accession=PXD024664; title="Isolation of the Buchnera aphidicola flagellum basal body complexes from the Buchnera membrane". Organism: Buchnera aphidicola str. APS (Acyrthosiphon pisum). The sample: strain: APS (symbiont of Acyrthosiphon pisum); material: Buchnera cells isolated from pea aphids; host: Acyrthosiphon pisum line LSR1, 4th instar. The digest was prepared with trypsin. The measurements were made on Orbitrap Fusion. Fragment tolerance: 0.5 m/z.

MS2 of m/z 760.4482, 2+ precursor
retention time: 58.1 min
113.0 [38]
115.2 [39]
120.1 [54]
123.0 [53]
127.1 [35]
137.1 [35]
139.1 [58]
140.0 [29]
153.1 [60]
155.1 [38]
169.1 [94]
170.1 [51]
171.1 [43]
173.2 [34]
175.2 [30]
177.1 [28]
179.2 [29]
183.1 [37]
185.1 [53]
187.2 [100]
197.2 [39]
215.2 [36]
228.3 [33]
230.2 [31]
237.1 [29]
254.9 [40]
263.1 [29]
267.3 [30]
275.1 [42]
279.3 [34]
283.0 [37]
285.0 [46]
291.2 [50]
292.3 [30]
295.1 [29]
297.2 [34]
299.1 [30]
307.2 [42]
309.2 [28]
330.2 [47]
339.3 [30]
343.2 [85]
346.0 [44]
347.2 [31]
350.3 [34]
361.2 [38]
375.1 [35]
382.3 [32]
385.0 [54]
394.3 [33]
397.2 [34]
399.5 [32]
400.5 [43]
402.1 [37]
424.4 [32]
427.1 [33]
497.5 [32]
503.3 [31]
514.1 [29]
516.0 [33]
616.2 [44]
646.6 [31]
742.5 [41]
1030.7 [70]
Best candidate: TIQFPFIGLLVSGK
Probability correct: 90%
Modifications: none
Precursor mass error: +0.6 ppm
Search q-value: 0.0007
Neutral mass: 1518.882 Da
Peaks accounted for:
ion	m/z
immonium F	120.1
a2	187.2
b2	215.2
y3	291.2
b3	343.2
y5	503.3
y10++	516.0
y6	616.2
y10	1030.7